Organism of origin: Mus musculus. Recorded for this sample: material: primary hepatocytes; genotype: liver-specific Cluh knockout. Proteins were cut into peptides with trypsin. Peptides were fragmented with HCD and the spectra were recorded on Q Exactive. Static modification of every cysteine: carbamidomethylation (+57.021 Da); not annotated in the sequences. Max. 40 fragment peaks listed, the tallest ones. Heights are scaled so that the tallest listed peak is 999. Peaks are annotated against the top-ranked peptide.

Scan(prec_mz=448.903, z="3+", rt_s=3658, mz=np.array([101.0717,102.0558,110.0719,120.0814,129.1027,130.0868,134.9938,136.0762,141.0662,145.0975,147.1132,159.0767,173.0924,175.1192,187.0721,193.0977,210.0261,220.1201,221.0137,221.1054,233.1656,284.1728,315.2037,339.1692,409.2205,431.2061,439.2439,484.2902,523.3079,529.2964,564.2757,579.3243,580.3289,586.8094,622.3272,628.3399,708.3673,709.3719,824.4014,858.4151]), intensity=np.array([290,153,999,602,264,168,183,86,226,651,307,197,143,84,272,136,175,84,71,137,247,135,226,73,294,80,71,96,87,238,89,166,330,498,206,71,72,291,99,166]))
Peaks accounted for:
m/z 147.1132: y1 +K
m/z 315.2037: y3 +PA
m/z 529.2964: y10(2+)
m/z 586.8094: y11(2+) +D
m/z 622.3272: y12(2+) +A
m/z 173.0924: b2 +TA
m/z 564.2757: b11(2+)
m/z 129.1027: y1-H2O
m/z 130.0868: y1-NH3
m/z 145.0975: a2
m/z 102.0558: immonium E
Top hit: TADGERLVGMPAK (confidence 0.99)
Modified residues: none; Matched intensity: 34%; Protein: Stress-70 protein, mitochondrial (Hspa9, P38647); Position in protein: 94-106; Neutral mass: 1343.687 Da